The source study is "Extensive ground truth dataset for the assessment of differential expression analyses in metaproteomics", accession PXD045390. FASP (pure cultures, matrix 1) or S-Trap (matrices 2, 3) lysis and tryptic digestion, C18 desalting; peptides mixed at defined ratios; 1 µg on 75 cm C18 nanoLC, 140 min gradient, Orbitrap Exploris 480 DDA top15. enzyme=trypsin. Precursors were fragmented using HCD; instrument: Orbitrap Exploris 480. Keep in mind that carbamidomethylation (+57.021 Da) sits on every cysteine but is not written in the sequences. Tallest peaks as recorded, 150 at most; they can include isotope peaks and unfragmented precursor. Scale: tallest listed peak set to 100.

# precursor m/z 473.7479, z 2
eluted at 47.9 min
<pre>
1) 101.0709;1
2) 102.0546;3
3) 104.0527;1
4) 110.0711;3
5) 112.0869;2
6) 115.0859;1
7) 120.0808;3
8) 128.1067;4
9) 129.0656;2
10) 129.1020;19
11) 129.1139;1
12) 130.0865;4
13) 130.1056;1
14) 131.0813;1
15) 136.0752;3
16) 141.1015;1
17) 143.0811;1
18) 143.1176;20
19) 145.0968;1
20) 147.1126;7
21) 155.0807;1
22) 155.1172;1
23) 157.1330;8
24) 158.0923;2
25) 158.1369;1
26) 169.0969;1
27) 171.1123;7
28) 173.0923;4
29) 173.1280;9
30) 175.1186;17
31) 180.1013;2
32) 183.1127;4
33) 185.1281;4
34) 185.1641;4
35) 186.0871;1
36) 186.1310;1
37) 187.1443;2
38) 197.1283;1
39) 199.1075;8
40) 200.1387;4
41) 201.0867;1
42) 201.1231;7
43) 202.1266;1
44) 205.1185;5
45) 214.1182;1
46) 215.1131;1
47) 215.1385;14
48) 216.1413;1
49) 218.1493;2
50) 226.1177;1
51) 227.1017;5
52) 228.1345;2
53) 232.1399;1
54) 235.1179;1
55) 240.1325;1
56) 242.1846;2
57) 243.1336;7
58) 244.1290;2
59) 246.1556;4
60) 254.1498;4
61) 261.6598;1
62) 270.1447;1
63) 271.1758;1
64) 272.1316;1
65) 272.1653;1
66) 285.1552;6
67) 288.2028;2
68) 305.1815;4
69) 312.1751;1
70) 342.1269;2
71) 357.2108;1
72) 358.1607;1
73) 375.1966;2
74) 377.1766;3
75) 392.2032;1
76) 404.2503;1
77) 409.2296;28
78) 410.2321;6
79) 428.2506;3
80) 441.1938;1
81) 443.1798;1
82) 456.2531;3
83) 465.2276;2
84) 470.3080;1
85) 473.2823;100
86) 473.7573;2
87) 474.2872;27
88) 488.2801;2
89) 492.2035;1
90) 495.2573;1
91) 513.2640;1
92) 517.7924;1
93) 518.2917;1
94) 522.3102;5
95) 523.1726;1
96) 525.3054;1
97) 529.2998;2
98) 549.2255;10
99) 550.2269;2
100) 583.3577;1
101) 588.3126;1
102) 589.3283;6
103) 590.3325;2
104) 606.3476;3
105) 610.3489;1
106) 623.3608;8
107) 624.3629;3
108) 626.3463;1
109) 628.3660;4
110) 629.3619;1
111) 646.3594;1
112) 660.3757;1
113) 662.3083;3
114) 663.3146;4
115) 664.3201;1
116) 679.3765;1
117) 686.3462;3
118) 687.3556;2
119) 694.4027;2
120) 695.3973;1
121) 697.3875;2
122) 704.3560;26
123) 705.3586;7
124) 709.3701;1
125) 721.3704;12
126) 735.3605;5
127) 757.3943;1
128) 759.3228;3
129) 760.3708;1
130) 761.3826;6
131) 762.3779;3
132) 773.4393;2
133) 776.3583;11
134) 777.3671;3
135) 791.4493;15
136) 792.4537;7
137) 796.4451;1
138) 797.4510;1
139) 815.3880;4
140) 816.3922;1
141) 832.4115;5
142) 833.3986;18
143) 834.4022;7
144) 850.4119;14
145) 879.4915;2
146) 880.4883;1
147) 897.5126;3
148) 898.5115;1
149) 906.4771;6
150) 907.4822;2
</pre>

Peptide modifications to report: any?
No, there is none to report.

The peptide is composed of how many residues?
A total of 8 residues.

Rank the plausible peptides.
IEDTLEAR
Reliability: 99%
Also possible: nothing close

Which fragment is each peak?
175.1186 [y1], 246.1556 [y2], 375.1966 [y3], 488.2801 [y4], 589.3283 [y5], 704.3560 [y6], 833.3986 [y7], 243.1336 [b2], 358.1607 [b3], 158.0923 [y1-NH3], 686.3462 [y6-H2O], 815.3880 [y7-H2O], 441.1938 [b4-H2O], 215.1385 [a2], 465.2276 [p-NH3++], 102.0546 [imm E], 112.0869 [imm R-NH3], 129.1139 [imm R], 216.1413 [a2 isotope], 590.3325 [y5 isotope], 687.3556 [y6-H2O isotope], 705.3586 [y6 isotope], 816.3922 [y7-H2O isotope], 834.4022 [y7 isotope]
Probably co-isolated: VTAIKDPATLPHR, charge 3, m/z 473.61; its peaks: 201.1231 [b2], 312.1751 [y2], 409.2296 [y3], 522.3102 [y4], 623.3608 [y5], 628.3660 [b6], 694.4027 [y6], 791.4493 [y7], 906.4771 [y8]